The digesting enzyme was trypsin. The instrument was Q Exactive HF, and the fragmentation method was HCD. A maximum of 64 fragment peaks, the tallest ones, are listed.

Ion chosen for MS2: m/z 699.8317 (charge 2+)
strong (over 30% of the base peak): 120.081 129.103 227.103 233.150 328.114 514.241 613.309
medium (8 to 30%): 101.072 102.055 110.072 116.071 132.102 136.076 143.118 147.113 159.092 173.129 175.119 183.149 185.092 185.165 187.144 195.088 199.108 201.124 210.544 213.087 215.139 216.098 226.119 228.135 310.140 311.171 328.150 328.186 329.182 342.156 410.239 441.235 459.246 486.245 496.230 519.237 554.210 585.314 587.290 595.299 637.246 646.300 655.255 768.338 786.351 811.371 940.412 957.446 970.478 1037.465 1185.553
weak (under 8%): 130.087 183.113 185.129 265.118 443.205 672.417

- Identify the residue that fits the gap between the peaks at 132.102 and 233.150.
  The spacing of 101.048 matches threonine (T), whose residue mass is 101.048.

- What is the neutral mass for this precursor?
  Mass (neutral) 1397.649 Da, computed as (m/z − 1.00728) × 2.

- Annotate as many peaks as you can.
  [(132.102, "y1 +L"), (233.150, "y2 +T"), (459.246, "y4 +PE"), (786.351, "y7 +PDD"), (195.088, "b2 +GH"), (342.156, "b3 +F"), (443.205, "b4 +T"), (514.241, "b5 +A"), (613.309, "b6 +V"), (940.412, "b9 +PDD"), (1037.465, "b10 +P"), (519.237, "b10++"), (215.139, "y2-H2O"), (441.235, "y4-H2O"), (768.338, "y7-H2O"), (496.230, "b5-H2O"), (595.299, "b6-H2O"), (486.245, "a5"), (585.314, "a6"), (185.092, "int PD-CO"), (199.108, "int PE-CO"), (213.087, "int PD"), (227.103, "int PE"), (310.140, "int PET-H2O"), (328.114, "int PDD"), (328.150, "int PET"), (554.210, "int PDDPE"), (655.255, "int PDDPET"), (102.055, "immonium E"), (110.072, "immonium H"), (120.081, "immonium F")]

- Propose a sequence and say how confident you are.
  GHFTAVPDDPETL (almost certain, 99%)

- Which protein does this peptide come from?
  LIM and SH3 domain protein Lasp-like (LOC116300074, A0A6P8IDY0, Actinia tenebrosa), residues 95 to 107.

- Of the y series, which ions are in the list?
  y1, y2, y4 and y7.

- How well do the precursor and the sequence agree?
  Theoretical m/z 699.8304; mass error +1.8 ppm.

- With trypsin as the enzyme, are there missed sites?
  There are none.